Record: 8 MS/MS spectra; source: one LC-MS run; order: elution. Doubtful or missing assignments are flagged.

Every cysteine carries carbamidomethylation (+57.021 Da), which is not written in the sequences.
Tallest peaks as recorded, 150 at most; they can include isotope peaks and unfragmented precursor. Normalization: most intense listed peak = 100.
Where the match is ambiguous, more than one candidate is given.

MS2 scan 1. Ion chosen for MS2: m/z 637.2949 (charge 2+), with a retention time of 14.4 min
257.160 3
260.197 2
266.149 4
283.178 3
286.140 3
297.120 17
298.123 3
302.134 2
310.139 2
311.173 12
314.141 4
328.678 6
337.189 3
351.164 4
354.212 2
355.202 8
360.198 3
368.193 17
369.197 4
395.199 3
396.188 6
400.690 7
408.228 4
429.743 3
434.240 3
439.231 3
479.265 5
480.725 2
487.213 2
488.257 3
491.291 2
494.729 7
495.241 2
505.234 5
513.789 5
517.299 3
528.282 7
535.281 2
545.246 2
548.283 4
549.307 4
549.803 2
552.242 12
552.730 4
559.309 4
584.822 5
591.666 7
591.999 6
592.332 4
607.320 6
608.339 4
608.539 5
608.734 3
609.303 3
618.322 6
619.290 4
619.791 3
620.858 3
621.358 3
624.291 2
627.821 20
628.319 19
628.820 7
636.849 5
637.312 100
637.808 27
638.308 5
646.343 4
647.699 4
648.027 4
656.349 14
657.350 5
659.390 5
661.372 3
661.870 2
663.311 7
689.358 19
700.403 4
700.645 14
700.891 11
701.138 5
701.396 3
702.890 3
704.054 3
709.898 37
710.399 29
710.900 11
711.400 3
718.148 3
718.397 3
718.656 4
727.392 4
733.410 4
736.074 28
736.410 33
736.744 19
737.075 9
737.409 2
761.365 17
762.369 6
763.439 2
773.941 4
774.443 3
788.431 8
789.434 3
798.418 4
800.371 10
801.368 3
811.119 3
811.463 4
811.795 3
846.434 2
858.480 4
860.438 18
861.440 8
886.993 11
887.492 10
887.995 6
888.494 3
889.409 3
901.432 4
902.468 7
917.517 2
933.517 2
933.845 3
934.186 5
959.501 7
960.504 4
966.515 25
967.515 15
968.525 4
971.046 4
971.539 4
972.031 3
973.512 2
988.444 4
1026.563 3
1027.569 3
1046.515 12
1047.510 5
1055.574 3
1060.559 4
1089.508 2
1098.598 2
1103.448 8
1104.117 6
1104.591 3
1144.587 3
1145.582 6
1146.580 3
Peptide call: GIDSTHDEMLR 75% / none of these 25%
Interpreted peaks: 548.283: y4, 663.311: y5, 800.371: y6, 400.690: y6++, 988.444: y8, 494.729: y8++, 552.242: y9++, 286.140: b3, 801.368: y6 13C

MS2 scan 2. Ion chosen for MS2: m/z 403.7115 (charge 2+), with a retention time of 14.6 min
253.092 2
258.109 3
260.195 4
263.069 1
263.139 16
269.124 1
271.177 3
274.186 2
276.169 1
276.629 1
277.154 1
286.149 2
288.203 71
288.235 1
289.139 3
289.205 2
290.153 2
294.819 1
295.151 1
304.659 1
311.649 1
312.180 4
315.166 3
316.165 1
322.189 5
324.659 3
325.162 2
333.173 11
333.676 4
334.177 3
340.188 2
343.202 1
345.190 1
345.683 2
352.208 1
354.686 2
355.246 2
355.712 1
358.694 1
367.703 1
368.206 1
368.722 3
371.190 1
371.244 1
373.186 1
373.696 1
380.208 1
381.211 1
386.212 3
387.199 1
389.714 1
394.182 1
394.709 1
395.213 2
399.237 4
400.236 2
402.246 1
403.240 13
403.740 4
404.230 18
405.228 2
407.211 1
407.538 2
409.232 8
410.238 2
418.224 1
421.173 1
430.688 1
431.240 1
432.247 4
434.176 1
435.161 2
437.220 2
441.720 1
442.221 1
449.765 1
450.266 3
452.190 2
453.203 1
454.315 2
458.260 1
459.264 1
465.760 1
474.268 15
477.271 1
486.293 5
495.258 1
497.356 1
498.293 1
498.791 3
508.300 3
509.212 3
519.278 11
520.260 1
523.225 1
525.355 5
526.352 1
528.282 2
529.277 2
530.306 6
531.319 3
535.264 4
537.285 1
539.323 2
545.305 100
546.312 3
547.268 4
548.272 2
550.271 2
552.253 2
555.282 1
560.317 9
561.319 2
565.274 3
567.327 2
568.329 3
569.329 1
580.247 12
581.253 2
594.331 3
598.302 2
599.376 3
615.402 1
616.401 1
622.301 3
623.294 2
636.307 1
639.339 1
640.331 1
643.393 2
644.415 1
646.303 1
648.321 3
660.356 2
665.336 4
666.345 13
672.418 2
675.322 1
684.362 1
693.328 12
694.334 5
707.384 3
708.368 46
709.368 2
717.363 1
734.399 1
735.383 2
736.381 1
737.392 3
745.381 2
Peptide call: ALVEMML 90%
Modified residues: none; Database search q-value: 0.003; Termini: one end was not made by the enzyme
Interpreted peaks: 263.139: y2, 394.182: y3, 523.225: y4, 622.301: y5, 735.383: y6, 675.322: b6, 717.363: y6-H2O, 394.709: p-H2O++, 736.381: y6 13C

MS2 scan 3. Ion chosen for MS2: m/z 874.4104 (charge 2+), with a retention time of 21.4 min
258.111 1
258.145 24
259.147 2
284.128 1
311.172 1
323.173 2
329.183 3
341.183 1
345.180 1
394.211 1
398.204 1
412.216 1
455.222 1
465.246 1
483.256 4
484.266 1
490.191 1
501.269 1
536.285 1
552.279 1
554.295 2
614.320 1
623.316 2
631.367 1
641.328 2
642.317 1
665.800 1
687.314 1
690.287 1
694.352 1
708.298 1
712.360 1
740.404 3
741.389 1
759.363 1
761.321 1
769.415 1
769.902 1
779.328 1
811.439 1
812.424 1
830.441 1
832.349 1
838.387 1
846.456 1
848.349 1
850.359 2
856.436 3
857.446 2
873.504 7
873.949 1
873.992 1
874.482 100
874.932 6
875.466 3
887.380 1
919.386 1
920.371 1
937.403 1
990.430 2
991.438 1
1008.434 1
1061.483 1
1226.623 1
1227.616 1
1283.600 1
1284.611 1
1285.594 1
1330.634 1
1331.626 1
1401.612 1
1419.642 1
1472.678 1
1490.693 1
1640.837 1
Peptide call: GFSTDEAAASAPAATAAPAA 90%
Modified residues: none; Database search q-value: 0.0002; Termini: one end was not made by the enzyme
Interpreted peaks: 258.145: y3, 329.183: y4, 501.269: y6, 740.404: y9, 811.439: y10, 708.298: b7, 779.328: b8, 850.359: b9, 937.403: b10, 1008.434: b11, 1419.642: b16, 1490.693: b17, 311.172: y4-H2O, 483.256: y6-H2O, 554.295: y7-H2O, 490.191: b5-H2O, 690.287: b7-H2O, 761.321: b8-H2O, 832.349: b9-H2O, 919.386: b10-H2O, 990.430: b11-H2O, 1401.612: b16-H2O, 1472.678: b17-H2O, 341.183: internal PAAT, 259.147: y3 13C, 991.438: b11-H2O 13C

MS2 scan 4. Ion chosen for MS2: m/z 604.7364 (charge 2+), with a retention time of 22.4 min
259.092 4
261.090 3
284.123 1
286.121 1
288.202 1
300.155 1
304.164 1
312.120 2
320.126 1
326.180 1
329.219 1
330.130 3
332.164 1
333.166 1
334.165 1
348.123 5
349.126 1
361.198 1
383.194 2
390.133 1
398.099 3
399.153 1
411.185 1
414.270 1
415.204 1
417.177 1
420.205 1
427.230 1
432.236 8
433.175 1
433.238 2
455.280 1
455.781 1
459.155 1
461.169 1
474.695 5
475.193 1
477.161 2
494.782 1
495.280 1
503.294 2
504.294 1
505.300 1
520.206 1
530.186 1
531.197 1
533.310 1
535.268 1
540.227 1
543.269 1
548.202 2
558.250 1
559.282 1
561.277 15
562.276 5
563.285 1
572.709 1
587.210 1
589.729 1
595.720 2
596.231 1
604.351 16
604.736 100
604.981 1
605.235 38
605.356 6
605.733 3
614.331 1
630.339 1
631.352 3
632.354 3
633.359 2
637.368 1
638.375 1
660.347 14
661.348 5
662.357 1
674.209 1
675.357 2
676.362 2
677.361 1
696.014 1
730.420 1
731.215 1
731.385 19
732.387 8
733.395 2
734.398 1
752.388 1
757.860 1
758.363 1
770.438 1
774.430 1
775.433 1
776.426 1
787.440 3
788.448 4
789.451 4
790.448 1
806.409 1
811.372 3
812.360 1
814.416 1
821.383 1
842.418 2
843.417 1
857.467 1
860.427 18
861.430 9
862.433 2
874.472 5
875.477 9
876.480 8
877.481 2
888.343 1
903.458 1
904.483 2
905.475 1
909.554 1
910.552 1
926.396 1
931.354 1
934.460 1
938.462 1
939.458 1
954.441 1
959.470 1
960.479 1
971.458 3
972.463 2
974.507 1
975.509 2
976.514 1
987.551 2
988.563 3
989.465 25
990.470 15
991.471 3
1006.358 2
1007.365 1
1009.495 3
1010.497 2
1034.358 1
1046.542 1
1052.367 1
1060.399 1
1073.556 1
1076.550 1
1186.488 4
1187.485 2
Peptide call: MEDFESSWR, carrying a sodium ion in place of a proton (+21.982 Da) at an undetermined site 40% / none of these 60%
Interpreted peaks: 361.198: y2, 811.372: y6, 926.396: y7, 398.099: b3, 674.209: b5, 1034.358: b8, 1060.399: y8-NH3, 1006.358: a8, 604.736: p++, 605.235: p++ 13C, 605.733: p++ 13C2, 1007.365: a8 13C

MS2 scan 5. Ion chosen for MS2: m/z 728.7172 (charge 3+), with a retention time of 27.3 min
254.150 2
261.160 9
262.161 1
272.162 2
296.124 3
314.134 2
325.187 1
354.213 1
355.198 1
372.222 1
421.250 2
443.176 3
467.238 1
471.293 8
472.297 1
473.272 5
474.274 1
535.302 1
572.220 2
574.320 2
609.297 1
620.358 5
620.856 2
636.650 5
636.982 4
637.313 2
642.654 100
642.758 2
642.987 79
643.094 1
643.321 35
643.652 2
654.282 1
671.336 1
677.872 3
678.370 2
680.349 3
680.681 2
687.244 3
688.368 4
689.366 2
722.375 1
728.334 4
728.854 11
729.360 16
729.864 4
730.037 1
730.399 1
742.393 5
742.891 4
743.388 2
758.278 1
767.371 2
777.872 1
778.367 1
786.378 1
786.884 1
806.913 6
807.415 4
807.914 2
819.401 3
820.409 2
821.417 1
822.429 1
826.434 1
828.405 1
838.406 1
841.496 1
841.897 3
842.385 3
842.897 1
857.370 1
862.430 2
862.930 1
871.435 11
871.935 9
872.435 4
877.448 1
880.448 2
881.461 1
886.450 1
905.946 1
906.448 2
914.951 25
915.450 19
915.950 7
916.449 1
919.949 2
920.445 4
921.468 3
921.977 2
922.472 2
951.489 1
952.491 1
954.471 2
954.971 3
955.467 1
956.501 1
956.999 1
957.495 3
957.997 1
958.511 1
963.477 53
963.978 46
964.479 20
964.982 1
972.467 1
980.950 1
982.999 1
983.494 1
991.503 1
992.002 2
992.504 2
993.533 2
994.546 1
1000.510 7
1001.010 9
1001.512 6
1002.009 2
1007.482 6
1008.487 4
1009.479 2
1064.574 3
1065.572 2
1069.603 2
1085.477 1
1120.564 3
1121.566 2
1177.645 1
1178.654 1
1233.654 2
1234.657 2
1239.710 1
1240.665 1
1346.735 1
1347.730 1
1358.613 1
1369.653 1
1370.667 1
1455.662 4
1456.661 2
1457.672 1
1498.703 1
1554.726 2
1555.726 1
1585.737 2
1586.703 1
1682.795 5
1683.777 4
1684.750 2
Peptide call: ALSAAETGHLLISTMNTPSAAK 99%
Modified residues: none; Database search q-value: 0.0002; Termini: one end was not made by the enzyme
Interpreted peaks: 473.272: y5, 574.320: y6, 688.368: y7, 819.401: y8, 920.445: y9, 1007.482: y10, 1120.564: y11, 1233.654: y12, 1346.735: y13, 742.393: y14++, 921.468: y18++, 956.999: y19++, 1000.510: y20++, 272.162: b3, 838.406: b9, 951.489: b10, 1064.574: b11, 1177.645: b12, 671.336: y7-NH3, 877.448: y17-NH3++, 991.503: y20-H2O++, 254.150: b3-H2O, 325.187: b4-H2O, 467.238: b10-H2O++, 474.274: y5 13C, 689.366: y7 13C, 742.891: y14++ 13C, 743.388: y14++ 13C2, 820.409: y8 13C, 821.417: y8 13C2, 921.977: y18++ 13C, 922.472: y18++ 13C2, 952.491: b10 13C, 957.495: y19++ 13C, 957.997: y19++ 13C2, 992.002: y20-H2O++ 13C, 992.504: y20-H2O++ 13C2, 1001.010: y20++ 13C, 1001.512: y20++ 13C2, 1002.009: y20++ 13C3, 1008.487: y10 13C, 1065.572: b11 13C, 1121.566: y11 13C, 1178.654: b12 13C, 1234.657: y12 13C, 1347.730: y13 13C

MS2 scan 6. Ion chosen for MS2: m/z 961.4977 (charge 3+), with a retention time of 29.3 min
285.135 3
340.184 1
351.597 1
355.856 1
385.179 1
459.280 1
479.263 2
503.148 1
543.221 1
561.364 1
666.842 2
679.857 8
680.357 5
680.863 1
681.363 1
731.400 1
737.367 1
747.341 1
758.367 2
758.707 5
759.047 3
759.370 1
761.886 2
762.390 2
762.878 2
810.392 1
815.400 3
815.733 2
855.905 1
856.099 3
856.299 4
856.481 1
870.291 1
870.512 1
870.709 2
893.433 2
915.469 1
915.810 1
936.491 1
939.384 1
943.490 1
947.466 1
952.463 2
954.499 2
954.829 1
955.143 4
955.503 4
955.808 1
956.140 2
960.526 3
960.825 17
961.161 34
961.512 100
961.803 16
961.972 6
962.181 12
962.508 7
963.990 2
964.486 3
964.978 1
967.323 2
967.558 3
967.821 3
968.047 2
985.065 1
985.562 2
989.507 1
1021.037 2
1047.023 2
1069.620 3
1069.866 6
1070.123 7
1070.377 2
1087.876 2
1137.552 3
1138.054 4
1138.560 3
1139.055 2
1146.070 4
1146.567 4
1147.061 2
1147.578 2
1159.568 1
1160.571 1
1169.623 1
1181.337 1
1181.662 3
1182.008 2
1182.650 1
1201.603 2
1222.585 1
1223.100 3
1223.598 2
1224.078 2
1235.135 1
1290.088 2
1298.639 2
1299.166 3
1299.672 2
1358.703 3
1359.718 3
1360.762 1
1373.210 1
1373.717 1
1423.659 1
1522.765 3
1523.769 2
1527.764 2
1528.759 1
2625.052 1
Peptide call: HFEEGLKLPNLEDPATEPLRDFGQK selected as M+2 90%
Modified residues: none; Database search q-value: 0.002
Interpreted peaks: 479.263: y4, 1358.703: y12, 679.857: y12++, 737.367: y13++, 915.469: y16++, 963.990: y17++, 1169.623: y21++, 285.135: b2, 543.221: b4, 954.499: b8, 1522.765: b13, 761.886: b13++, 810.392: b14++, 1201.603: b21++, 943.490: y8-NH3, 936.491: b8-H2O, 952.463: b17-NH3++, 955.143: p-NH3+++, 960.825: p+++, 680.357: y12++ 13C, 680.863: y12++ 13C2, 681.363: y12++ 13C3, 762.390: b13++ 13C, 955.503: b8 13C, 961.161: p+++ 13C, 964.486: y17++ 13C, 1523.769: b13 13C

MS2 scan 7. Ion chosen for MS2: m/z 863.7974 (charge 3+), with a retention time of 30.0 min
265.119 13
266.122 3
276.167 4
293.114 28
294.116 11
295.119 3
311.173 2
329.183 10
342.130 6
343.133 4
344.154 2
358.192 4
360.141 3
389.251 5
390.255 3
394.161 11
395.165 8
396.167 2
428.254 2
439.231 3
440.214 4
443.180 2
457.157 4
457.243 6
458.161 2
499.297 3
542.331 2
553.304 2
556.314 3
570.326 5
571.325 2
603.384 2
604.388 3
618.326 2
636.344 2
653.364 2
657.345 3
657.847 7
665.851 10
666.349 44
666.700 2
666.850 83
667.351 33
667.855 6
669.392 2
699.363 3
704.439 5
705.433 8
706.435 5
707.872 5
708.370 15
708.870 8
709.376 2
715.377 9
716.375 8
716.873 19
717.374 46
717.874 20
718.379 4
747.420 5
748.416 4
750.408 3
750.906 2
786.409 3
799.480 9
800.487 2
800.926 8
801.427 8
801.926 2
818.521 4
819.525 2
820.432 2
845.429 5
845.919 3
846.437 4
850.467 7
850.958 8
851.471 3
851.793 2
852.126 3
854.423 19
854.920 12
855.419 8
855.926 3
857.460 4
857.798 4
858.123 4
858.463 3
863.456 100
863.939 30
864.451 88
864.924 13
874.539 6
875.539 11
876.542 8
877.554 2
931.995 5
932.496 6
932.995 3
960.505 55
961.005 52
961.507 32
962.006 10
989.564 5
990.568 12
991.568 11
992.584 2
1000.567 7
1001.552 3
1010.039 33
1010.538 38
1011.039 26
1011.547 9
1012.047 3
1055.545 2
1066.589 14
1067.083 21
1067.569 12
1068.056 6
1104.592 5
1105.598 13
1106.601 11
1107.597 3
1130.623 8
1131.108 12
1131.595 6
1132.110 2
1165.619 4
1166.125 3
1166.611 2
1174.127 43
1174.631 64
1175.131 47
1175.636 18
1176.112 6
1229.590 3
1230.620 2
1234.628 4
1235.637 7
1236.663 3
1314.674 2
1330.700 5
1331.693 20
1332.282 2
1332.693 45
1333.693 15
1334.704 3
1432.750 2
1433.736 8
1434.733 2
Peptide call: LQSQLVGYVTVERDGPVPGAAYLR selected as M+1 99%
Modified residues: none; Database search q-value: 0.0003
Interpreted peaks: 747.420: y7, 1000.567: y10, 636.344: y12++, 750.408: y14++, 800.926: y15++, 850.467: y16++, 931.995: y17++, 960.505: y18++, 1010.039: y19++, 1066.589: y20++, 1130.623: y21++, 1174.127: y22++, 329.183: b3, 457.243: b4, 570.326: b5, 669.392: b6, 1165.619: y22-NH3++, 311.173: b3-H2O, 439.231: b4-H2O, 440.214: b4-NH3, 553.304: b5-NH3, 786.409: b14-NH3++, 542.331: a5, 857.460: p-H2O+++, 428.254: internal SQLV, 571.325: b5 13C, 750.906: y14++ 13C, 801.427: y15++ 13C, 801.926: y15++ 13C2, 857.798: p-H2O+++ 13C, 932.496: y17++ 13C, 932.995: y17++ 13C2, 961.005: y18++ 13C, 961.507: y18++ 13C2, 962.006: y18++ 13C3, 1010.538: y19++ 13C, 1011.039: y19++ 13C2, 1011.547: y19++ 13C3, 1067.083: y20++ 13C, 1166.125: y22-NH3++ 13C, 1174.631: y22++ 13C, 1175.131: y22++ 13C2, 1175.636: y22++ 13C3

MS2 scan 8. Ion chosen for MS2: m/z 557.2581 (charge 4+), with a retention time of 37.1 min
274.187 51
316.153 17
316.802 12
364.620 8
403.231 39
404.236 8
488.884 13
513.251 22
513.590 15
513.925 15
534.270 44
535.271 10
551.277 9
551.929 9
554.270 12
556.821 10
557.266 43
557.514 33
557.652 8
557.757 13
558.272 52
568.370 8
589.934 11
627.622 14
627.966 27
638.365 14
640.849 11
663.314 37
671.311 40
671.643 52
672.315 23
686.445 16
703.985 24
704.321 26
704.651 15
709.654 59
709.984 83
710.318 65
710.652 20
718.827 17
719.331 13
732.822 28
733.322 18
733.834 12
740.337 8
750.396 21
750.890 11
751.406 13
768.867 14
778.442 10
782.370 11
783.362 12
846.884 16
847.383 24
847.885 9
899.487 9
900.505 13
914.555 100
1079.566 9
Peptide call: no reliable match

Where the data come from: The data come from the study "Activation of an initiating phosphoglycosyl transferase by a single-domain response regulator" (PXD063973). Species: Myxococcus xanthus DK 1622. Conditions of this sample: strain: DK1622 background; material: cells. The sample was digested using trypsin. The measurements used Orbitrap Exploris 480 as the mass spectrometer and HCD for fragmentation.